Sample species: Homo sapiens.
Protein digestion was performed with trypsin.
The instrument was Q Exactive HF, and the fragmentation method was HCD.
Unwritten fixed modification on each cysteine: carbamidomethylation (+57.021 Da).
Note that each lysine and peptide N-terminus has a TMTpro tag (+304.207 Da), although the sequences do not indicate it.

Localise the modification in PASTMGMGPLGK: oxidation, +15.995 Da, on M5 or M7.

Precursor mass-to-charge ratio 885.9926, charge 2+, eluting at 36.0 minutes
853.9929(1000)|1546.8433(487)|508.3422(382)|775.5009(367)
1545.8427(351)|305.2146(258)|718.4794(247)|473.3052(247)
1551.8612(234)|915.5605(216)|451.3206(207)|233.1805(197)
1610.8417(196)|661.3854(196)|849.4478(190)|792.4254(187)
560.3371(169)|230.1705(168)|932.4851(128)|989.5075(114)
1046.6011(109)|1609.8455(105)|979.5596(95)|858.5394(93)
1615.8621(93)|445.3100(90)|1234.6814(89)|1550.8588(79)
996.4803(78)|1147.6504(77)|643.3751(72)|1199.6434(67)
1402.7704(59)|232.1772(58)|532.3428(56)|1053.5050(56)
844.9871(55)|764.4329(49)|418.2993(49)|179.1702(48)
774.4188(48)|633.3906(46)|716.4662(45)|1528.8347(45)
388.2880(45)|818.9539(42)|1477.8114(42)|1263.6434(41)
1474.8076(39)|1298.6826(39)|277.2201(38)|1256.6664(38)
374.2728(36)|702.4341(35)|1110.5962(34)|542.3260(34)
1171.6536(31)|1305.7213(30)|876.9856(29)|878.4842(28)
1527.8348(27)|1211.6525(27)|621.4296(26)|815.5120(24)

When tested against b5 at 792.4254, b6 at 849.4478 and y7 at 979.5596, the placement at M7 holds and the placement at M5 does not. M7 carries the modification: PASTMGM(ox)GPLGK.

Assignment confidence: very strong, 99%
Fragment ions: precursor-CH4SO++ at 853.9929, y2 at 508.3422, y5 at 775.5009, intact tag at 305.2146, y4 at 718.4794, b2 at 473.3052, y7-CH4SO at 915.5605, y1 at 451.3206, b4 at 661.3854, b6 at 849.4478, b5 at 792.4254, b3 at 560.3371, b7-CH4SO at 932.4851, b8-CH4SO at 989.5075, y8-CH4SO at 1046.6011, y7 at 979.5596, y6-CH4SO at 858.5394, a2 at 445.3100, y10-CH4SO at 1234.6814, b7 at 996.4803, y9-CH4SO at 1147.6504, b4-H2O at 643.3751, b10-CH4SO at 1199.6434, a3 at 532.3428, b8 at 1053.5050, a5 at 764.4329, b5-H2O at 774.4188, a4 at 633.3906, b10 at 1263.6434, y10 at 1298.6826, b11-CH4SO at 1256.6664, a1 at 374.2728, y8 at 1110.5962, b3-H2O at 542.3260, y11-CH4SO at 1305.7213, precursor-H2O++ at 876.9856, y9 at 1211.6525, y3 at 621.4296